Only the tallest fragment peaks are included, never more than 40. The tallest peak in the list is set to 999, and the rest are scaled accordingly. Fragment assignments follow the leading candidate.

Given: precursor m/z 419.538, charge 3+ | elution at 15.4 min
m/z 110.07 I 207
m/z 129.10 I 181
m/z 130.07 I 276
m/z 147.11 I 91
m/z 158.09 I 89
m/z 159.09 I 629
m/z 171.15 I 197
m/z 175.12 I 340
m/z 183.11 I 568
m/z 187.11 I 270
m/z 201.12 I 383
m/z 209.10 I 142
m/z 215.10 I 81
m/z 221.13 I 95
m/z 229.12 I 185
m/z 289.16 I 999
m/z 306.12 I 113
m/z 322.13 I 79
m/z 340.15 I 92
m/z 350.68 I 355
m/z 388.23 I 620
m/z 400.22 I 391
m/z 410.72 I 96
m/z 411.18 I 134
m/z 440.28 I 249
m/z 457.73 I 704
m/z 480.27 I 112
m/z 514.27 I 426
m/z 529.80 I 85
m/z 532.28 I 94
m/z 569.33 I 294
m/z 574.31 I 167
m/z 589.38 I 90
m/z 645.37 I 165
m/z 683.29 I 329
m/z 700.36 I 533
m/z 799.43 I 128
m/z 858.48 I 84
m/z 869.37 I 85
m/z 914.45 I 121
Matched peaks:
175.12,y1
289.16,y3
388.23,y4
574.31,y5
209.10,b2
340.15,b3
683.29,b7
869.37,b8
158.09,y1-NH3
322.13,b3-H2O
110.07,imm H
159.09,imm W
First choice: HAMATGNWVGGR
ID confidence: 0.99
Also possible: none found
Modified residues: none | Molecular formula: C53H81N19O15S | Share of listed intensity explained: 37% | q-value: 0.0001 | Species: Methanococcus maripaludis | Neutral mass: 1255.592 Da | Stretches of unproven order: H1-A2, A4-N7

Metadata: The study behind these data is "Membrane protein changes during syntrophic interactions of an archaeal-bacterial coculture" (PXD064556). Organisms in this study: Nitratidesulfovibrio vulgaris str. Hildenborough and Methanococcus maripaludis S2. Conditions of this sample: treatment: monoculture; material: whole cells; medium: CCMA medium, anaerobic, 37 °C; time: stationary phase. Digestion was done with trypsin. The instrument in this experiment was Orbitrap Exploris 480; ions were fragmented by HCD.